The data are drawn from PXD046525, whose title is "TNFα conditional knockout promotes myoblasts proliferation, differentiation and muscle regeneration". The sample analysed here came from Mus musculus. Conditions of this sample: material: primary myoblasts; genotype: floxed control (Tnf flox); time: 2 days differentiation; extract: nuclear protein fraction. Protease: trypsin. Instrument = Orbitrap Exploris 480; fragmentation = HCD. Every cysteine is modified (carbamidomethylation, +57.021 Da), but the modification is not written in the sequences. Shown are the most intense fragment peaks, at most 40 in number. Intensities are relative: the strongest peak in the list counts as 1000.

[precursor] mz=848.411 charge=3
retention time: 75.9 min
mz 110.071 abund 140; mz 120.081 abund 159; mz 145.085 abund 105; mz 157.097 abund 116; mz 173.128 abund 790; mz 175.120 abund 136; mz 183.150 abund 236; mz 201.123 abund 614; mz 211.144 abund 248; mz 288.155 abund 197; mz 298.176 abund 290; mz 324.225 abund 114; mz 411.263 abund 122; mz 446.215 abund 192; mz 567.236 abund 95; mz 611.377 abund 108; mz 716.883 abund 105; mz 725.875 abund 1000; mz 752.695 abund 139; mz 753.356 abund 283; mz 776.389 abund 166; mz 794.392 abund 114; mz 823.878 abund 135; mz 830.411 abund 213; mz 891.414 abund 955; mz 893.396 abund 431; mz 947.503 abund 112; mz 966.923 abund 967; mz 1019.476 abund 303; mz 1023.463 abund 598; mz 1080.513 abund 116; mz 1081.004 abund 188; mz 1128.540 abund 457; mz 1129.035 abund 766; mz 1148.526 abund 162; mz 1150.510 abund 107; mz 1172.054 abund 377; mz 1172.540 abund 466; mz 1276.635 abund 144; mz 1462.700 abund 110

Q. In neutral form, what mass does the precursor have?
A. Evaluating 3 × (m/z − 1.00728) gives 2542.211 Da.

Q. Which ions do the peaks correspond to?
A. [(120.081, "Imm-F"), (173.128, "a2"), (175.120, "y1"), (183.150, "internal PL-CO"), (201.123, "b2"), (211.144, "internal PL"), (288.155, "b3"), (298.176, "internal LSP"), (411.263, "internal LSPL"), (446.215, "y7++"), (567.236, "y4"), (611.377, "b6"), (752.695, "y18+++"), (794.392, "internal PLLFCY"), (891.414, "y7"), (893.396, "y14++"), (966.923, "y15++"), (1019.476, "y8"), (1023.463, "y16++"), (1128.540, "y18++"), (1129.035, "y18++ isotope"), (1148.526, "y9"), (1172.054, "y19++"), (1276.635, "y10"), (1462.700, "y12")]

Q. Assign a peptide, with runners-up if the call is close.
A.
1. SLSPLLFCYADKEQPNLCTMR [confident]